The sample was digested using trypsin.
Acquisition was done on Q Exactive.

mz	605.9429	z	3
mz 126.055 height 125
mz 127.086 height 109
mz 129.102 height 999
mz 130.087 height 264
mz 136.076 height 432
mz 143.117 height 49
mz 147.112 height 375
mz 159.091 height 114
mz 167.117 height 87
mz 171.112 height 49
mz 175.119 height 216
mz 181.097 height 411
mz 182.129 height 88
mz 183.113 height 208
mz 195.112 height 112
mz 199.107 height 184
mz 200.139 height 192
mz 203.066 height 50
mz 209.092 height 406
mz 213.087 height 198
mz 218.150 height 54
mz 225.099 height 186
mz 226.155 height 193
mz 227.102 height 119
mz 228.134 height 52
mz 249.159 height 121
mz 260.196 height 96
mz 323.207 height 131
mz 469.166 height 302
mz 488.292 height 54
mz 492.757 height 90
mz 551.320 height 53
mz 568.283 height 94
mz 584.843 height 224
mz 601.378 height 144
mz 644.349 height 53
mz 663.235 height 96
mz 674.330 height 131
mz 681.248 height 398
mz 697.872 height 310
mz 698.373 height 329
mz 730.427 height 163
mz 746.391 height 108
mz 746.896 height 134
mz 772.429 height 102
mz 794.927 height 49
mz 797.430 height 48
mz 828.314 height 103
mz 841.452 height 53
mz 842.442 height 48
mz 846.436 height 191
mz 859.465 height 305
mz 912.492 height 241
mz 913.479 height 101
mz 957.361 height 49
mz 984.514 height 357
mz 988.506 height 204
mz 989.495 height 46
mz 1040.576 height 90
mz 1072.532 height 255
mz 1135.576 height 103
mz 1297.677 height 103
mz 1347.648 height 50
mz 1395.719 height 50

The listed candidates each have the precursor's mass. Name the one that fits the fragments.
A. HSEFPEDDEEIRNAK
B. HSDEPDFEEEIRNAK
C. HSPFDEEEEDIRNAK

Result: B, HSDEPDFEEEIRNAK.

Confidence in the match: very strong, 99%
Ions assigned: y1-H2O = 129.102, y1-NH3 = 130.087, y1 = 147.112, y2-H2O = 200.139, y2 = 218.150, b2 = 225.099, b4 = 469.166, y4 = 488.292, y9^2 = 568.283, y5 = 601.378, b6-H2O = 663.235, y11^2 = 674.330, b6 = 681.248, y6 = 730.427, b7 = 828.314, y7-H2O = 841.452, y7-NH3 = 842.442, y7 = 859.465, b8 = 957.361, y8 = 988.506, y9 = 1135.576, y11 = 1347.648